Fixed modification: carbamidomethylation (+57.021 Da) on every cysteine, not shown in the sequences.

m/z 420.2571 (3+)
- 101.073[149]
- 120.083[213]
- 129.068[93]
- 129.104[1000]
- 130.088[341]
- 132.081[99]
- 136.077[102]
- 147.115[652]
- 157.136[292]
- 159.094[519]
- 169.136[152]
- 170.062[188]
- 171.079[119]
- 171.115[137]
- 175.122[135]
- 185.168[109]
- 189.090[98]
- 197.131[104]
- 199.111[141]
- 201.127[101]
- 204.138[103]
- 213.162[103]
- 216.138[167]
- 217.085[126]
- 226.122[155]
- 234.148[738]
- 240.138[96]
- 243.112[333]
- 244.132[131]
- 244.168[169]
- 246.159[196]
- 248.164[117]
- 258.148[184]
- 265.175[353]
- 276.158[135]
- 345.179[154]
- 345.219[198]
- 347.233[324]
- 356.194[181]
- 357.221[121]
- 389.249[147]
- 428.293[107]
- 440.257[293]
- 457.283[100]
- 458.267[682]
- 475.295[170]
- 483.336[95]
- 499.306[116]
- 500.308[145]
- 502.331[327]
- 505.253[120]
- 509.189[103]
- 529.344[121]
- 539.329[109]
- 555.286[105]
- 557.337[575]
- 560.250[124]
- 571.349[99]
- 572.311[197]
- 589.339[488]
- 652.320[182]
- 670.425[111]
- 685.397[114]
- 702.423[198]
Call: TDKLVLNQISK - 0.99
Backbone bonds with an ion: 9 of 10
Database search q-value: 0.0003
Observed mass: 1257.749 Da
Peaks accounted for: 101.073 -> imm Q, 129.104 -> y1-H2O, 130.088 -> y1-NH3, 147.115 -> y1, 185.168 -> int(LV-CO), 189.090 -> a2, 201.127 -> int(IS), 213.162 -> int(LV), 216.138 -> y2-H2O, 217.085 -> b2, 234.148 -> y2, 243.112 -> int(NQ), 244.132 -> int(DK), 345.179 -> b3, 347.233 -> y3, 357.221 -> int(DKL), 440.257 -> b4-H2O, 457.283 -> y4-H2O, 458.267 -> b4, 475.295 -> y4, 529.344 -> a5, 539.329 -> b5-H2O, 557.337 -> b5, 572.311 -> y5-NH3, 589.339 -> y5, 670.425 -> b6, 685.397 -> y6-NH3, 702.423 -> y6

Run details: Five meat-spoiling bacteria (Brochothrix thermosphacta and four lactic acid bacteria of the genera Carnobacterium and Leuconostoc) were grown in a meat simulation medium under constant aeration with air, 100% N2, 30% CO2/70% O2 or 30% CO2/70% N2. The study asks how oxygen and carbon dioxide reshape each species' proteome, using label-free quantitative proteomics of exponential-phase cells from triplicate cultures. Conditions of this sample: material: bacterial cells; medium: meat simulation medium; time: exponential growth phase. The peptides result from digestion with trypsin. MS instrument: Q Exactive HF-X | fragmentation: HCD.